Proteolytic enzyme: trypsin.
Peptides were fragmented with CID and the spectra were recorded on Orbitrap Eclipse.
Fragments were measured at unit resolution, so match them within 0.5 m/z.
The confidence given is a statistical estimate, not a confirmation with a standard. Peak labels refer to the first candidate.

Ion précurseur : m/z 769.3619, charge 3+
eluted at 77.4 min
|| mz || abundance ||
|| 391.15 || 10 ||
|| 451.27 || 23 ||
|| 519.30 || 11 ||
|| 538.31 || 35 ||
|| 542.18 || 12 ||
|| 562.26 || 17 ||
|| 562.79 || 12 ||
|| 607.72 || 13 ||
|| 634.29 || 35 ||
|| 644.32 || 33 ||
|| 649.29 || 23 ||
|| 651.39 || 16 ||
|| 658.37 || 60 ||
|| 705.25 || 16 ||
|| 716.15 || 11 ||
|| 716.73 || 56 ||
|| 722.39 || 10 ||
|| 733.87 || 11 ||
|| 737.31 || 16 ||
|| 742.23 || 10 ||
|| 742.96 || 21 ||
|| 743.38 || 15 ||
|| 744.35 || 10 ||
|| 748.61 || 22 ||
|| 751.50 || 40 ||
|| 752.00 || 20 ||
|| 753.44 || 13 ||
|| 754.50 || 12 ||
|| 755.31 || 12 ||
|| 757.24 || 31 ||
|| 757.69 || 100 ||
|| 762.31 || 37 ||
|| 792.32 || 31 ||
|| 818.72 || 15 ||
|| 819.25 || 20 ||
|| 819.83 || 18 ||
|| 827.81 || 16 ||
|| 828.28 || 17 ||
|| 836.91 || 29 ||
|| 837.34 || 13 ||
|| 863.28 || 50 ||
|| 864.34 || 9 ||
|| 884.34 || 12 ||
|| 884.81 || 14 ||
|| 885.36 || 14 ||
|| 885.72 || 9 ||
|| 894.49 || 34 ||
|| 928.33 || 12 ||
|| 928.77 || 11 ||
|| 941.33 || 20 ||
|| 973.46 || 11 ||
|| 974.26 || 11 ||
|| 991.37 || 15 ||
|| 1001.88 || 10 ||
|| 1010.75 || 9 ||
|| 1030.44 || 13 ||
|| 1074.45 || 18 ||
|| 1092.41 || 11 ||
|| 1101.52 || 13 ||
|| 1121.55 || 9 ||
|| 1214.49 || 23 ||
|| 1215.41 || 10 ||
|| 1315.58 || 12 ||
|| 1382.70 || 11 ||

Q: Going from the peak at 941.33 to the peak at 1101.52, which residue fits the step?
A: Between the peaks lies a gap of 160.19, matching cysteine (C) with carbamidomethylation, for which the residue mass is 160.03.

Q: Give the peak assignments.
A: 391.15 (y3) | 519.30 (y4) | 634.29 (y5) | 705.25 (y6) | 762.31 (y7) | 863.28 (y8) | 991.37 (y9) | 1092.41 (y10) | 733.87 (y13^2+) | 753.44 (b3) | 941.33 (b5) | 1101.52 (b6) | 1214.49 (b7) | 1315.58 (b8) | 658.37 (b8^2+) | 722.39 (b9^2+) | 836.91 (b12^2+) | 894.49 (b13^2+) | 1001.88 (b15^2+) | 1074.45 (y10-H2O) | 649.29 (b8-H2O^2+) | 792.32 (b11-H2O^2+) | 827.81 (b12-H2O^2+) | 885.36 (b13-H2O^2+) | 864.34 (y8 13C) | 1215.41 (b7 13C)

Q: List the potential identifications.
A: (+304.21)-DWFSTC(+57.02)LTQTGADQSER (0.99)

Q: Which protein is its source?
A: Uncharacterized protein (KY5_1257, A0A291Q445), residues 368 to 384.

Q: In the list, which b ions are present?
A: b3, b5, b6, b7, b8, b9, b12, b13 and b15.